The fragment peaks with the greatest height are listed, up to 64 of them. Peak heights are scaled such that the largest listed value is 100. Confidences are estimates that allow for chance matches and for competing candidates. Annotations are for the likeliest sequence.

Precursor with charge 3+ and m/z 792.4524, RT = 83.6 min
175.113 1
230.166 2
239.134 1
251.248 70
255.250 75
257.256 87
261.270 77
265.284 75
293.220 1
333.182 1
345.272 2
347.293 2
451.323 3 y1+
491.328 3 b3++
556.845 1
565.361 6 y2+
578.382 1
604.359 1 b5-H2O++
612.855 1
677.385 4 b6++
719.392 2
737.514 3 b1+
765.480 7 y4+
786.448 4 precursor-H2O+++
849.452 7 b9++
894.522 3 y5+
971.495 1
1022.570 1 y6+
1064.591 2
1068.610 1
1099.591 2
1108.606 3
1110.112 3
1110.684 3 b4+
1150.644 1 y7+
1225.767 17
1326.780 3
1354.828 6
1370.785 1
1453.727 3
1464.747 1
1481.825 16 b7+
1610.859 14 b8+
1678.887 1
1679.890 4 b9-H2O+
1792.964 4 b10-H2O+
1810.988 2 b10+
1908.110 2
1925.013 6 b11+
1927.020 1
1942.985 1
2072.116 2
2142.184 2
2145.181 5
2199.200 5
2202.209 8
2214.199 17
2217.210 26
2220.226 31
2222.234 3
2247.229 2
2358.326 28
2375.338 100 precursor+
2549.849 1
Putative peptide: [TMTpro]-K[TMTpro]IMEDQQESLNK[TMTpro] (confidence 90%)
PTMs: a TMTpro tag on the N-terminus, a TMTpro tag on K1 and a TMTpro tag on K12; Chemical formula: C84[13C]21H178N20[15N]6O32S; Theoretical neutral mass: 2374.3348 Da; Precursor error: +0.2 ppm; Explained intensity: 25%; Observed mass: 2374.335 Da

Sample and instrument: The analysed material came from Cricetulus griseus. The sample: run type: fraction series; strain: CHO-K1 GS; material: cells; extract: tryptic peptides, high pH reversed-phase fraction; fraction: fraction 3. Peptides were produced with trypsin as the protease. Instrument | timsTOF Pro.